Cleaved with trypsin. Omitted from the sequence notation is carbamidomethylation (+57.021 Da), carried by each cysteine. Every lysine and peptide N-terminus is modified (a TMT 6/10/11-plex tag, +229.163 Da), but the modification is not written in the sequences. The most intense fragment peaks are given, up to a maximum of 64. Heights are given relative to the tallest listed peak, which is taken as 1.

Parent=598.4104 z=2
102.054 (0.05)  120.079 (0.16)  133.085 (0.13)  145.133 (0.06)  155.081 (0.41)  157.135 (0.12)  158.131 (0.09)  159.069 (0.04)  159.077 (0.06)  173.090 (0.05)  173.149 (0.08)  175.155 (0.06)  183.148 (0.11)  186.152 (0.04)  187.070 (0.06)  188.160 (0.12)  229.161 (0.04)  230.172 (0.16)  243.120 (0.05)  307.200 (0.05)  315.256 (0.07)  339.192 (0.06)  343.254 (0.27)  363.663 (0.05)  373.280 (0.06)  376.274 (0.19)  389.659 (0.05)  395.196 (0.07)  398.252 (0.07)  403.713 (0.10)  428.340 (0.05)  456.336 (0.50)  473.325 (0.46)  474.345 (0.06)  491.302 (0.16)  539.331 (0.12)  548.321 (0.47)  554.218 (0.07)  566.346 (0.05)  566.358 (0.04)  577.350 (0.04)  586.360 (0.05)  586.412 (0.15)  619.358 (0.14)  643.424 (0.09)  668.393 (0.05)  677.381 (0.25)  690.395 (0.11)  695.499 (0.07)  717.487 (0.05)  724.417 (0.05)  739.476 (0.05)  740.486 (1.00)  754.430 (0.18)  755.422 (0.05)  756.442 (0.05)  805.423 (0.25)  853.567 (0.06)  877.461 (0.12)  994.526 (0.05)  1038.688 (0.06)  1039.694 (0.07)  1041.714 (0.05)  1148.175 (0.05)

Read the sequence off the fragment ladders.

Since the precursor at m/z 598.4104 has charge 2+, its neutral mass is 1194.806 Da.

The y series goes from the C-terminus, and its starting value is water plus a proton (19.018):
y1 376.274: +357.256 = K(+229.16)
y2 473.325: +97.051 = P
y3 586.412: +113.087 = L/I
y4 643.424: +57.012 = G
y5 740.486: +97.062 = P
y6 853.567: +113.081 = L/I
Last y -> MH+ (whole peptide): 342.25 = L/I with the terminal +229.16

Reading the b ions from the N-terminus, with a proton (1.007) as the start:
b1 343.254: +342.247 = L/I with the terminal +229.16
b2 456.336: +113.082 = L/I

The matching sequence is LIPGLPK, which has a calculated mass of 1194.811 Da. The mass differences alone cannot distinguish L from I.

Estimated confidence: almost certain
Peaks accounted for:
- a1, 315.256
- b1, 343.254
- y1, 376.274
- a2, 428.340
- b2, 456.336
- y2, 473.325
- y3, 586.412
- y4, 643.424
- y5, 740.486
- y6, 853.567